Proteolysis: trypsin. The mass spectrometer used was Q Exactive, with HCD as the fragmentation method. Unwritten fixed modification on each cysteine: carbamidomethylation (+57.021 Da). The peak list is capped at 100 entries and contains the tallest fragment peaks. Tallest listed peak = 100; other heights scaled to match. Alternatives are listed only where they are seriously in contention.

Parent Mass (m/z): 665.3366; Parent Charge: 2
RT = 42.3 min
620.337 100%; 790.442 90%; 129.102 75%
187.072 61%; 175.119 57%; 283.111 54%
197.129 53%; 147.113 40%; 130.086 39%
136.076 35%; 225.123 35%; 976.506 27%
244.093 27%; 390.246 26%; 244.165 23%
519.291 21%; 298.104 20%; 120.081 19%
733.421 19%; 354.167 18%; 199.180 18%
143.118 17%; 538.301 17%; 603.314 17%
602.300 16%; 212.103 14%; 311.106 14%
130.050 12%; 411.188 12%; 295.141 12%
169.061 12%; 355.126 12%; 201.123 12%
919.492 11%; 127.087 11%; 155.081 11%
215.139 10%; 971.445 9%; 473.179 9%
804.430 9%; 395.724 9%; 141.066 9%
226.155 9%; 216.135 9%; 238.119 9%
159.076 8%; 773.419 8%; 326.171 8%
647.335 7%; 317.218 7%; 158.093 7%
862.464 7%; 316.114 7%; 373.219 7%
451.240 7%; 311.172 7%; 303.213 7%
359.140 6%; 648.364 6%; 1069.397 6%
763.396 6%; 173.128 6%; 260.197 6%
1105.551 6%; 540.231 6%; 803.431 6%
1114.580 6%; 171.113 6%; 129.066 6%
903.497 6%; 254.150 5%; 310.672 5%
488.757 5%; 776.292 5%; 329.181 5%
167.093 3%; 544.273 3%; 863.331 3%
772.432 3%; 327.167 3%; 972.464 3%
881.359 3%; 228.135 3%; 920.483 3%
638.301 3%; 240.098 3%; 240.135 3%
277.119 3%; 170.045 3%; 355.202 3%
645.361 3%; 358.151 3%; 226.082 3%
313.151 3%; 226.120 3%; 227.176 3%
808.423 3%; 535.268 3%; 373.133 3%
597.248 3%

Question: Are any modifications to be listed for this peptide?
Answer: The answer is yes: cyclisation to pyroglutamate on the N-terminus.

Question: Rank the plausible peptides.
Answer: [-17.0265]-QLEGEGITESKR 99%

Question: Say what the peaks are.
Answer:
620.34 y5
790.44 y7
187.07 EG internal
175.12 y1
197.13 a2
225.12 b2
976.51 y9
244.09 GEG internal
390.25 y3
519.29 y4
298.10 EGE-18 internal
733.42 y6
354.17 b3
143.12 GI-28 internal
603.31 y5-17
411.19 b4
169.06 EG-18 internal
919.49 y8
215.14 IT internal
395.72 y7^2+
216.14 SK internal
159.08 EG-28 internal
773.42 y7-17
326.17 a3
158.09 y1-17
316.11 EGE internal
373.22 y3-17
451.24 y8-18^2+
303.21 y2
1105.55 y10
540.23 b5
171.11 GI internal
488.76 y9^2+
544.27 y10-18^2+
772.43 y7-18
226.08 GEG-18 internal
373.13 EGEG internal
597.25 b6

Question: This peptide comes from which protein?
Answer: Transcriptional regulator, GntR family (TDE_0168, Q73RC2), residues 57 to 68.

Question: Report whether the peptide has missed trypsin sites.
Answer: 1, located after K11.